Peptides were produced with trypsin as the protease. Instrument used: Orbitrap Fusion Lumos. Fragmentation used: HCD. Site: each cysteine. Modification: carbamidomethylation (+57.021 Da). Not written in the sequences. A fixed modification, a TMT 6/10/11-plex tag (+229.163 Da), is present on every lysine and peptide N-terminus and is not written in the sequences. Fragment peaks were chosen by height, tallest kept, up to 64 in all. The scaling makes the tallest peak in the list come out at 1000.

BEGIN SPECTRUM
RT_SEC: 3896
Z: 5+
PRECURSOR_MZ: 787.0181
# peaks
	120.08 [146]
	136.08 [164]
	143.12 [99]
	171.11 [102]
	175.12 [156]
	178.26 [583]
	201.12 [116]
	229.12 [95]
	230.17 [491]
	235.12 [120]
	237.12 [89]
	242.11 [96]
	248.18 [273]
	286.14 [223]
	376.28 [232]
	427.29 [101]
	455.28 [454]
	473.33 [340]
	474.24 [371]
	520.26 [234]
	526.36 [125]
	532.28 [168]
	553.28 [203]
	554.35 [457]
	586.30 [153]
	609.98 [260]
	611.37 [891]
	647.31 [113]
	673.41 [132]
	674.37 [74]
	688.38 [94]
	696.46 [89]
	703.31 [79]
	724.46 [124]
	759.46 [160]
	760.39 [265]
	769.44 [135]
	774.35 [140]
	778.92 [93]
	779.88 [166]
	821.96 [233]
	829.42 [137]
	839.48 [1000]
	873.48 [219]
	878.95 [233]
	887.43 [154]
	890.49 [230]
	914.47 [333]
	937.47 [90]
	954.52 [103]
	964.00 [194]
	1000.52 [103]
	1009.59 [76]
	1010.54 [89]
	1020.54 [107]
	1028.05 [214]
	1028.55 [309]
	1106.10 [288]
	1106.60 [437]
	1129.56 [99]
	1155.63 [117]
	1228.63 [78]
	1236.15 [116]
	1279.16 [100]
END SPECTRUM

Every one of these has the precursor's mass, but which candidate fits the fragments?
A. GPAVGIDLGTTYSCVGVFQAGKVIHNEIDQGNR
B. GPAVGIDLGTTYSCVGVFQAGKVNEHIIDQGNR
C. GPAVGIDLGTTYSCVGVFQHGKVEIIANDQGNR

Candidate C, GPAVGIDLGTTYSCVGVFQHGKVEIIANDQGNR. Totals of matched b and y ions: 14 for A, 14 for B and 21 for C.

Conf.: 99%
Ion assignments: b7 839.48, b5 611.37, whole tag 230.17, b4 554.35, b3 455.28, y18²⁺ isotope 1106.60, y4 474.24, y16²⁺ isotope 1028.55, y18²⁺ 1106.10, y13²⁺ 821.96, y14²⁺ 890.49, GID internal 286.14, y16²⁺ 1028.05, imm. Y 136.08, y1 175.12, y8 887.43, imm. F 120.08, y7 774.35, a4 526.36, b6 724.46, y19²⁺ 1155.63, ID-CO internal 201.12, y15²⁺ 954.52, y9 1000.52, AV internal 171.11, a3 427.29, y21²⁺ 1279.16, y10 1129.56, AV-CO internal 143.12, ID internal 229.12, a6 696.46, y6 703.31, y11 1228.63, b9 1009.59